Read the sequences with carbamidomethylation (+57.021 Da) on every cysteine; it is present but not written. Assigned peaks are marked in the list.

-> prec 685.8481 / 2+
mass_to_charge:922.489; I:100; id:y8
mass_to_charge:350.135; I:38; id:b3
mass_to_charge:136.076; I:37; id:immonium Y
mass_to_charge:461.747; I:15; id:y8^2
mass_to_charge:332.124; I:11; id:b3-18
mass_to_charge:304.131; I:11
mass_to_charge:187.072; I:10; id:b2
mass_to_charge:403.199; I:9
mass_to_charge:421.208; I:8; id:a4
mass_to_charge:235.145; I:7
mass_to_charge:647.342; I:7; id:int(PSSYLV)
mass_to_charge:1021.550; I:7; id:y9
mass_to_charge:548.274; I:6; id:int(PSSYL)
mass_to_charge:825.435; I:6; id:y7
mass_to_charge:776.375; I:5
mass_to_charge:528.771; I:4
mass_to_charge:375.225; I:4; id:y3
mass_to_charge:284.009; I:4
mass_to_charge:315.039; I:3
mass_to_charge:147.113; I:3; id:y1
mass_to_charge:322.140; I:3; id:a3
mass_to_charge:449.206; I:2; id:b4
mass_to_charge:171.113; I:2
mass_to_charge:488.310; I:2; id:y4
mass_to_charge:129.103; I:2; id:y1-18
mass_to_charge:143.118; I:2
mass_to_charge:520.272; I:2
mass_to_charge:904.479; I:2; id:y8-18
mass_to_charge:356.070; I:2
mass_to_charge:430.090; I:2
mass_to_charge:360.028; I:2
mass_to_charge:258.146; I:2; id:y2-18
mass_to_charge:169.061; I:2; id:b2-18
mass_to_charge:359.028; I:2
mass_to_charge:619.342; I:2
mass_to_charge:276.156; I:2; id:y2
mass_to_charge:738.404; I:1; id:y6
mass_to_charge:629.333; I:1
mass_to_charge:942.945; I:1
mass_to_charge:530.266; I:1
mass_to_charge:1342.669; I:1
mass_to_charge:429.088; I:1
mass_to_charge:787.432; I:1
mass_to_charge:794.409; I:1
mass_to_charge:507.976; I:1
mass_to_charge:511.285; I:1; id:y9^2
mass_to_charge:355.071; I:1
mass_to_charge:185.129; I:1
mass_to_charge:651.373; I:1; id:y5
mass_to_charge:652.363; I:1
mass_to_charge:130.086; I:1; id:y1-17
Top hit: EGYVPSSYLVEK (confidence 0.99)
Monoisotopic mass: 1369.6765 Da | From protein: Tyrosine-protein kinase ITK/TSK (ITK, Q08881) | Location: 218-229 | Species: Homo sapiens | Neutral mass: 1369.682 Da | Order not shown by the fragments: E1-G2

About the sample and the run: The sample was taken from Homo sapiens. The data were collected using HCD fragmentation.